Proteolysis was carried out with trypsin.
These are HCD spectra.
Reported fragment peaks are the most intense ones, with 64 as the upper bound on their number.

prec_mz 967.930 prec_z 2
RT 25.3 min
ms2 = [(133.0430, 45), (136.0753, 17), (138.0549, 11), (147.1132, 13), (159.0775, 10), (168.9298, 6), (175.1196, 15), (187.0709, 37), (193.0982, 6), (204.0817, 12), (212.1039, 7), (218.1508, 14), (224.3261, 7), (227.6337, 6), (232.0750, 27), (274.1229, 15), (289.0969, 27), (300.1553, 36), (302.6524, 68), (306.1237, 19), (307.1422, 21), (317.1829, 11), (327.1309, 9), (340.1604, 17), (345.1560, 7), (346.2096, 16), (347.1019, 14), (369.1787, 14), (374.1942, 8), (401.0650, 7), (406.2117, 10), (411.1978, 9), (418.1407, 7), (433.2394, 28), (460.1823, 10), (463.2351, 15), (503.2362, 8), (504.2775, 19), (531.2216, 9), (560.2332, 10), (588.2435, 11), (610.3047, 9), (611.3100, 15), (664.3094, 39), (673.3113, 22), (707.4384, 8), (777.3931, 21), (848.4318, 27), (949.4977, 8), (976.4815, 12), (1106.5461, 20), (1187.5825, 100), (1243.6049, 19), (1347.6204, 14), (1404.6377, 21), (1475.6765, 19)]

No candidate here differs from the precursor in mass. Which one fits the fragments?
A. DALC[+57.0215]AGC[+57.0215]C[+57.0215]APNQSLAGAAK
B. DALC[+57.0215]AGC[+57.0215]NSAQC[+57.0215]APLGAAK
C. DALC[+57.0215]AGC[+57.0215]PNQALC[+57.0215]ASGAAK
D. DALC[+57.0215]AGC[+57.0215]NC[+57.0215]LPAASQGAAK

C

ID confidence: 99%
Fragment ions: 133.0430 C(cam) immonium; 147.1132 y1; 159.0775 a2; 187.0709 b2; 204.0817 C[+57.0215]A-CO internal; 212.1039 PN internal; 218.1508 y2; 232.0750 C[+57.0215]A internal; 274.1229 LC[+57.0215] internal; 289.0969 C[+57.0215]AG internal; 300.1553 b3; 340.1604 PNQ internal; 346.2096 y4; 411.1978 PNQA internal; 433.2394 y5; 460.1823 b4; 504.2775 y6; 531.2216 b5; 588.2435 b6; 664.3094 y7; 777.3931 y8; 848.4318 y9; 976.4815 y10; 1187.5825 y12; 1347.6204 y13; 1404.6377 y14; 1475.6765 y15